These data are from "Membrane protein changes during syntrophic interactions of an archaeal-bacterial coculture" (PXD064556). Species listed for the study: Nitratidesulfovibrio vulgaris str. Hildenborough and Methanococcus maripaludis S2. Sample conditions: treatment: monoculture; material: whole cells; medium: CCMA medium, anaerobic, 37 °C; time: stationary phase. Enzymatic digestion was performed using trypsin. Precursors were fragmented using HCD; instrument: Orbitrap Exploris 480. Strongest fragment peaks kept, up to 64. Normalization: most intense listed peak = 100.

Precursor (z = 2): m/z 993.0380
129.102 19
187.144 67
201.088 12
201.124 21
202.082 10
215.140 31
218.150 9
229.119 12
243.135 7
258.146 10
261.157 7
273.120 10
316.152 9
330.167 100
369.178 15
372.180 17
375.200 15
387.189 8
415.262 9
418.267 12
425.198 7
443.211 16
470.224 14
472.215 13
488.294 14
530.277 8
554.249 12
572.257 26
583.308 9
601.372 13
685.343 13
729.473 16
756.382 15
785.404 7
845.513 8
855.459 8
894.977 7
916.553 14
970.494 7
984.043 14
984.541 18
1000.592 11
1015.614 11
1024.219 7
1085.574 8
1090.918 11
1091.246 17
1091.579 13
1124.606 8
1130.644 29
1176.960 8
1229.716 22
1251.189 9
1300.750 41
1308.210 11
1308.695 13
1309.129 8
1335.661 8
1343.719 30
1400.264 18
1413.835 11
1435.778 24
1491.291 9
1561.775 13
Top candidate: EALEEIAVDVAKEAVSLAK
Conf.: 90%
Could also be: -
Molecular formula: C87H149N21O31
Calculated mass: 1984.0728 Da
Precursor error: -5.7 ppm
Matched intensity: 37%
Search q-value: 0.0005
Species: Methanococcus maripaludis
Observed mass: 1984.061 Da
Order not shown by the fragments: E1-A2, L3-E4, K12-V15, S16-L17, A18-K19
What each peak is:
129.102 19 y1-H2O
187.144 67 unassigned
201.088 12 b2
201.124 21 y2-NH3
202.082 10 unassigned
215.140 31 unassigned
218.150 9 y2
229.119 12 unassigned
243.135 7 unassigned
258.146 10 int(AVS)
261.157 7 unassigned
273.120 10 unassigned
316.152 9 unassigned
330.167 100 unassigned
369.178 15 unassigned
372.180 17 int(LEE)
375.200 15 unassigned
387.189 8 int(EAVS)
415.262 9 unassigned
418.267 12 y4
425.198 7 b4-H2O
443.211 16 b4
470.224 14 unassigned
472.215 13 unassigned
488.294 14 unassigned
530.277 8 unassigned
554.249 12 b5-H2O
572.257 26 b5
583.308 9 unassigned
601.372 13 unassigned
685.343 13 b6
729.473 16 unassigned
756.382 15 b7
785.404 7 unassigned
845.513 8 y8
855.459 8 b8
894.977 7 unassigned
916.553 14 y9
970.494 7 unassigned
984.043 14 prec-H2O++
984.541 18 prec-NH3++
1000.592 11 unassigned
1015.614 11 y10
1024.219 7 unassigned
1085.574 8 unassigned
1090.918 11 unassigned
1091.246 17 unassigned
1091.579 13 unassigned
1124.606 8 unassigned
1130.644 29 y11
1176.960 8 unassigned
1229.716 22 y12
1251.189 9 unassigned
1300.750 41 y13
1308.210 11 unassigned
1308.695 13 unassigned
1309.129 8 unassigned
1335.661 8 unassigned
1343.719 30 unassigned
1400.264 18 unassigned
1413.835 11 y14
1435.778 24 unassigned
1491.291 9 unassigned
1561.775 13 unassigned